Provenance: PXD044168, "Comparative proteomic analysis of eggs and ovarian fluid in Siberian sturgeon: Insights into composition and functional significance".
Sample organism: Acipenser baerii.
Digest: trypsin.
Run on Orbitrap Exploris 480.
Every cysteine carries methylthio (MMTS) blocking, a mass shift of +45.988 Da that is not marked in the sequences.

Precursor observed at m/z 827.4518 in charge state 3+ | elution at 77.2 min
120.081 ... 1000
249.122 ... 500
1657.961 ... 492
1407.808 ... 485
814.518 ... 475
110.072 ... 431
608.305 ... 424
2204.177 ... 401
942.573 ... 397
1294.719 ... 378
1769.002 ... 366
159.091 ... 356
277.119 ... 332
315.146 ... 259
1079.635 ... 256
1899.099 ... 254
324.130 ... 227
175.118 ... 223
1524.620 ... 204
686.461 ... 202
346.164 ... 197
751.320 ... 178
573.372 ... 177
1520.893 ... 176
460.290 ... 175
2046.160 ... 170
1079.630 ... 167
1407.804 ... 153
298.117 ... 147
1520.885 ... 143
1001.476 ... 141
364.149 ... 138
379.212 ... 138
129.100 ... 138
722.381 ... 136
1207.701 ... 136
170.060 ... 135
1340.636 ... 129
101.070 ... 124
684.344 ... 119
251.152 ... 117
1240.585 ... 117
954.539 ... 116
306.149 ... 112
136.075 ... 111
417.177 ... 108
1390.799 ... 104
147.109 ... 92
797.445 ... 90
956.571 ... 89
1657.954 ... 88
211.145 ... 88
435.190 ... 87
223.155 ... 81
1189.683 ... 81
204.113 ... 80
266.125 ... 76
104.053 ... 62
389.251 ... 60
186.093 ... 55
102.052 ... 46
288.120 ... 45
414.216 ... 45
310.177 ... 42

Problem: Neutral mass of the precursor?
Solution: 2479.334 Da = 3 × (m/z − 1.00728).

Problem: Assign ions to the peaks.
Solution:
175.12: y1 +R
389.25: y3 +TI
460.29: y4 +A
573.37: y5 +L
686.46: y6 +L
814.52: y7 +Q
942.57: y8 +Q
1079.63: y9 +H
1207.70: y10 +Q
1294.72: y11 +S
1407.81: y12 +L
1520.89: y13 +I
1657.95: y14 +H
1899.10: y16 +LQ
2046.16: y17 +F
277.12: b2 +FE
364.15: b3 +S
435.19: b4 +A
1189.68: y10-H2O
1390.80: y12-NH3
1769.00: y15-NH3
417.18: b4-H2O
249.12: a2
223.16: internal HI-CO
251.15: internal HI
266.13: internal QH
288.12: internal ESA
379.21: internal LQH
101.07: Imm-Q
110.07: Imm-H
120.08: Imm-F

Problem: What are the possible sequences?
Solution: FESAFLQHILSQHQQLLATIR
Reliability: 0.99

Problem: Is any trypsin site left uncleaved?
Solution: Missed cleavages: none.